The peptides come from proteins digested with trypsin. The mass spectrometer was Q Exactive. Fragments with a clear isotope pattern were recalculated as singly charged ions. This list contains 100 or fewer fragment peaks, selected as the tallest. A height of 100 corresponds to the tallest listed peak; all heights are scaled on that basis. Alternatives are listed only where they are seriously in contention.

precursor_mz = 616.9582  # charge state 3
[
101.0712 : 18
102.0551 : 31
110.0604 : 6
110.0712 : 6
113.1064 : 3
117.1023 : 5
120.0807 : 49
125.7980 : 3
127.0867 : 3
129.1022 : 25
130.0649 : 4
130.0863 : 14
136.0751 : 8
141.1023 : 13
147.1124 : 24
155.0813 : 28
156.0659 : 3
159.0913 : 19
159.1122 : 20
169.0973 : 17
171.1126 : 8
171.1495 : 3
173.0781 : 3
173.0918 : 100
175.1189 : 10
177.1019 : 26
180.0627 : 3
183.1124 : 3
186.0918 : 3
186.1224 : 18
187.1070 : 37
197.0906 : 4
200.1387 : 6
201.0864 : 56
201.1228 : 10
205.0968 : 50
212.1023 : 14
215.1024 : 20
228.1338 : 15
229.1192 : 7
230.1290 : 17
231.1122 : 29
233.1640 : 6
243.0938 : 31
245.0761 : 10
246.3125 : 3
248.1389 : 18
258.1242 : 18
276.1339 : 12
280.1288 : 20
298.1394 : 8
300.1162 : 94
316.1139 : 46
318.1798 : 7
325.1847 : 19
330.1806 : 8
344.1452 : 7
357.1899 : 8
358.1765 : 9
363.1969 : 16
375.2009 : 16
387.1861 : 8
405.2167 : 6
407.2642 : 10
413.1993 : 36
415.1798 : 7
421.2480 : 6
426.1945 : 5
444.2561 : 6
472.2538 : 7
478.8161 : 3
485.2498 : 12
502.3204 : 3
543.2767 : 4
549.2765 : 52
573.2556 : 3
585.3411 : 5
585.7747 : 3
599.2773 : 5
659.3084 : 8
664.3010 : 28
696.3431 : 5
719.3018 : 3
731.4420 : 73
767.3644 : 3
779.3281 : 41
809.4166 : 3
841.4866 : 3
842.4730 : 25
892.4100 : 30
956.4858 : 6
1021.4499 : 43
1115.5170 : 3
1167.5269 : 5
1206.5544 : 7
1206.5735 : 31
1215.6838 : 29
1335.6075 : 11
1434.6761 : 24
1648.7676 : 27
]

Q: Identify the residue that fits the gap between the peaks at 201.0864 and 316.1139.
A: The match is aspartate (D): gap 115.0275, residue mass 115.0269.

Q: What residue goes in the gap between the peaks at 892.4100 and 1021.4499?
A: Here the gap is 129.0399, a match for glutamate (E) with its residue mass of 129.0426.

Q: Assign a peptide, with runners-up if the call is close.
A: AEDVVEK[Carbamidomethyl]EIDDWSTR (probable, 90%)

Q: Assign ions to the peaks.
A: a2 at 173.09 | b2 at 201.09 | y4 at 549.28 | b3 at 316.11 | y8 at 1021.45 | y6 at 779.33 | y9 at 1206.57 | imm(E) at 102.06 | y7 at 892.41 | y5 at 664.30 | y13 at 1648.77 | y11 at 1434.68 | imm(W) at 159.09 | y3 at 363.20 | y10 at 1335.61 | y1 at 175.12 | y10-H2O++ at 659.31 | a4 at 387.19 | int EDV at 344.15 | b4 at 415.18 | int VEK[Carbamidomethyl]E at 543.28

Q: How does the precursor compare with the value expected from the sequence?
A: Calculated m/z: 616.9585; error: -0.5 ppm.